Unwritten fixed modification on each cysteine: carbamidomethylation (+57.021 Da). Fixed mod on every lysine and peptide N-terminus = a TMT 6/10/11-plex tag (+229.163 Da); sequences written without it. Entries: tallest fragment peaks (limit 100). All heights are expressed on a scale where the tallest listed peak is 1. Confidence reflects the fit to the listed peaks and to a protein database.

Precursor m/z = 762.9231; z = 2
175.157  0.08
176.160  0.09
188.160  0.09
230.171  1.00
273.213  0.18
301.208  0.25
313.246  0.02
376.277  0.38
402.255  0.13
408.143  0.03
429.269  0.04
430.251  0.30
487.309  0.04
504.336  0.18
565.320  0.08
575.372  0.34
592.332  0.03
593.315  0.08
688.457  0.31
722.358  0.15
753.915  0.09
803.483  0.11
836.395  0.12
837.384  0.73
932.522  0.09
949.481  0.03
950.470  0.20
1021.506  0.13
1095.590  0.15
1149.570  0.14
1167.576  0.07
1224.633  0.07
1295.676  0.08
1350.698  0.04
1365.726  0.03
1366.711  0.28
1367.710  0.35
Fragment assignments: y1 (376.277) | y5 (803.483) | y5^2+ (402.255) | y6 (932.522) | y7 (1095.590) | y8 (1224.633) | b1 (301.208) | b2 (430.251) | b3 (593.315) | b4 (722.358) | b8 (1149.570) | a1 (273.213) | a3 (565.320) | parent-H2O^2+ (753.915) | tag ion (230.171)
Possible peptides:
1) AEYEERAAK 0.95
Mods: only the fixed ones | Formula: C61[13C]8H111N15[15N]2O21 | Monoisotopic mass: 1523.8350 Da | Matched intensity: 49% | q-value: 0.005 | Protein: Protein polybromo-1 (Pbrm1, F8VQD1) | Protein positions: 1441-1449 | Species: Mus musculus | Observed mass: 1523.832 Da | Order taken from the database: E5-A8

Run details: Species of origin: Mus musculus. Recorded for this sample: material: pancreatic islets; extract: acyl-RAC palmitoylated protein enrichment. Digestion enzyme: trypsin. Instrument of acquisition: Q Exactive HF.